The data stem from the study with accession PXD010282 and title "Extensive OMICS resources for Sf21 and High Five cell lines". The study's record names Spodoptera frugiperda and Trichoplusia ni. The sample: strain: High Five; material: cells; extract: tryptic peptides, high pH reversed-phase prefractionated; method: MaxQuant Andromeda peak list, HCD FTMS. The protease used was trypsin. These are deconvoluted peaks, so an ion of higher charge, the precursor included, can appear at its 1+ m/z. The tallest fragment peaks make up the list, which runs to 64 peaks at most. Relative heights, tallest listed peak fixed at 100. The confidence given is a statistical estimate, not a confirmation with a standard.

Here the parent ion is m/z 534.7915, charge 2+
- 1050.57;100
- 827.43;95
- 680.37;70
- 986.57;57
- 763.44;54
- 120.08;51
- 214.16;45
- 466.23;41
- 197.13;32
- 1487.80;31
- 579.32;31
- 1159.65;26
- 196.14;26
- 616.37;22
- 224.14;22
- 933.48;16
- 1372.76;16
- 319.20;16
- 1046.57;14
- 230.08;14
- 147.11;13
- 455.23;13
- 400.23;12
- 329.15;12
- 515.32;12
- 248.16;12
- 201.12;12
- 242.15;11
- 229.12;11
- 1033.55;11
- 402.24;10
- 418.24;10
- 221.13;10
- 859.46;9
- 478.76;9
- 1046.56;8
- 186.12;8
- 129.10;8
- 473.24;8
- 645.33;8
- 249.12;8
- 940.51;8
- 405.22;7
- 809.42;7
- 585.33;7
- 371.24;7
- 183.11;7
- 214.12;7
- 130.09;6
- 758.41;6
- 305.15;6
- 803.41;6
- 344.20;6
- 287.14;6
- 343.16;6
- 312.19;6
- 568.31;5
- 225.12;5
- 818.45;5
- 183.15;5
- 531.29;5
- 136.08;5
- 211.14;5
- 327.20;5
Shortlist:
1) QLFTIM[Oxidation]ATK: 99%
PTMs: oxidation on M6 | Elemental formula: C48H81N11O14S | Calculated mass: 1067.5685 Da | Error: -0.1 ppm | Matched intensity: 52% | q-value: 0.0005 | Protein: Uridine 5'-monophosphate synthase (LOC113492106, A0A7E5VAA5) | Position in protein: 232-240 | Taxon: Trichoplusia ni
Fragment annotation: F immonium (120.08); y_1-H2O (129.10); y_1-NH3 (130.09); y_1 (147.11); a_2 (214.16); FT-CO internal (221.13); b_2-H2O (224.14); b_2-NH3 (225.12); b_2 (242.15); y_2 (248.16); FT internal (249.12); y_3 (319.20); y_4-CH4SO (402.24); y_7-H2O 2+ (405.22); y_4 (466.23); b_4-NH3 (473.24); y_5-CH4SO (515.32); y_5 (579.32); b_5-H2O (585.33); y_6-CH4SO (616.37); y_6 (680.37); y_7-CH4SO (763.44); b_7-H2O (803.41); y_7-H2O (809.42); y_7 (827.43); y_8 (940.51)